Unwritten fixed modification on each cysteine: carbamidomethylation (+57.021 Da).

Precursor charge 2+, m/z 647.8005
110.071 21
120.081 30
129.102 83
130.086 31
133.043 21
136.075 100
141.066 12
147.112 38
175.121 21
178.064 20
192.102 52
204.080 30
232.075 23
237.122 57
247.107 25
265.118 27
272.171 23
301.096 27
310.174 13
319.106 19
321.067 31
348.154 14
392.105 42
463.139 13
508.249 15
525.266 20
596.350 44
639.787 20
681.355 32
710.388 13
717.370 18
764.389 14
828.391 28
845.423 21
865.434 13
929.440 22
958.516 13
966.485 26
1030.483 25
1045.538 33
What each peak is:
129.102,y1-H2O+
130.086,y1-NH3+
136.075,imm Y
147.112,y1+
237.122,a2+
247.107,b2-H2O+
265.118,b2+
310.174,y2+
348.154,b3-H2O+
525.266,y4+
681.355,y6+
764.389,y7-CH4SO+
828.391,y7+
865.434,y8-CH4SO+
929.440,y8+
966.485,y9-CH4SO+
1030.483,y9+
First choice: YTTTM(ox)GVNTYK
Certainty: secure, 99%
Close rivals: none
Molecular formula: C56H87N13O20S
Calculated monoisotopic mass: 1293.5911 Da
Mass error: -3.6 ppm
Share of listed intensity explained: 50%
Backbone bonds with an ion: 7 of 10
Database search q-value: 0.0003
From protein: Complement C1r subcomponent (C1R, P00736)
Species: Homo sapiens

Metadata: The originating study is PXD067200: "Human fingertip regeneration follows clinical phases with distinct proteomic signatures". organism=Homo sapiens. Recorded for this sample: material: wound fluid; clinical group: fingertip amputation wound; treatment: silicone finger cap. The proteins underwent trypsin digestion. Data were collected on Q Exactive HF.